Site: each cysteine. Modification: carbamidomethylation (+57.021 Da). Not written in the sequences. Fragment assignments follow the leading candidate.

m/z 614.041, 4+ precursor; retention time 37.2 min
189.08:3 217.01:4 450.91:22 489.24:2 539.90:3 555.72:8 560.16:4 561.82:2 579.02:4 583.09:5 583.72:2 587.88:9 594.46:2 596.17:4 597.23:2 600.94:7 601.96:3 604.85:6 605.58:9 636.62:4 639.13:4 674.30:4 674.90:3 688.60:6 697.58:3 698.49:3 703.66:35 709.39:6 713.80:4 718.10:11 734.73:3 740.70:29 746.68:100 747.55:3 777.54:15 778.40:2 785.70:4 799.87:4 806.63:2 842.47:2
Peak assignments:
489.24 → y5
450.91 → y9++
688.60 → y13++
217.01 → b2
777.54 → b14++
189.08 → a2
703.66 → y20+++ or b20+++
740.70 → y21-H2O+++ or y21-NH3+++
746.68 → y21+++ or y7
Putative peptide: SEESNSHLGHVFNDGPKESGGLR
Conf.: almost certain
Share of listed intensity explained: 62%; Bonds covered: 4 of 22; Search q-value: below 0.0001; Source protein: Peptide methionine sulfoxide reductase MsrB (msrB, A6QGX4); Residues: 90-112; Neutral mass: 2452.135 Da; Order not shown by the fragments: S1-E2, E3-H10, V11-D14, G15-E18, S19-R23

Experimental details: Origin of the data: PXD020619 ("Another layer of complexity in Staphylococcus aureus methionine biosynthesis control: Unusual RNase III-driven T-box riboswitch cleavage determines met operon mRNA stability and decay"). Organism of origin: Staphylococcus aureus subsp. aureus str. Newman. The sample: strain: Newman; material: cells; medium: chemically defined medium without methionine; treatment: methionine addition after methionine deprivation; dose: 10 mM methionine; time: 240 min after methionine addition; method: Orbitrap Elite, label-free. Enzyme used for proteolysis: trypsin. Peptides were fragmented with CID. Fragment masses are of low resolution, good to about 0.5 m/z.